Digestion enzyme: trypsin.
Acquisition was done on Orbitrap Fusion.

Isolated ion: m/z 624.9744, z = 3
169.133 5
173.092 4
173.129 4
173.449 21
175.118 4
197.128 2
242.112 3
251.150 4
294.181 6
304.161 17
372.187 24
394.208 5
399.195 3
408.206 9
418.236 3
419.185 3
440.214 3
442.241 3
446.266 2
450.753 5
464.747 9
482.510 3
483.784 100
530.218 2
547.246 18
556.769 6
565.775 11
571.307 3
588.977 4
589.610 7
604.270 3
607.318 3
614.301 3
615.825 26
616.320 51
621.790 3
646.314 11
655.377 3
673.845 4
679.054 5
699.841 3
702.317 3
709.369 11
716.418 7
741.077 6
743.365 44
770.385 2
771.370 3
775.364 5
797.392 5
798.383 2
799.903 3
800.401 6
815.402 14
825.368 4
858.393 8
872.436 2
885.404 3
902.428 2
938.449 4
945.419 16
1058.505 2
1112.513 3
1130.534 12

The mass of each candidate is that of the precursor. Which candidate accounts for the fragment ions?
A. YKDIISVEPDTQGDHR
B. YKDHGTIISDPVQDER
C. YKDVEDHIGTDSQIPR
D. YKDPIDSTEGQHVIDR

YKDHGTIISDPVQDER, listed as B.

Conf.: high, 99%
Matched peaks: 743.365: y6, 372.187: y6++, 547.246: y4, 304.161: y2, 945.419: y8, 815.402: b7, 1130.534: b10, 646.314: y5, 565.775: b10++, 408.206: b7++, 464.747: b8++, 858.393: y7, 556.769: b10-H2O++, 797.392: b7-H2O, 175.118: y1, 702.317: b6, 399.195: b7-H2O++, 440.214: internal-DPVQ, 614.301: b11++, 419.185: y3, 530.218: y4-NH3, 1058.505: y9, 798.383: b7-NH3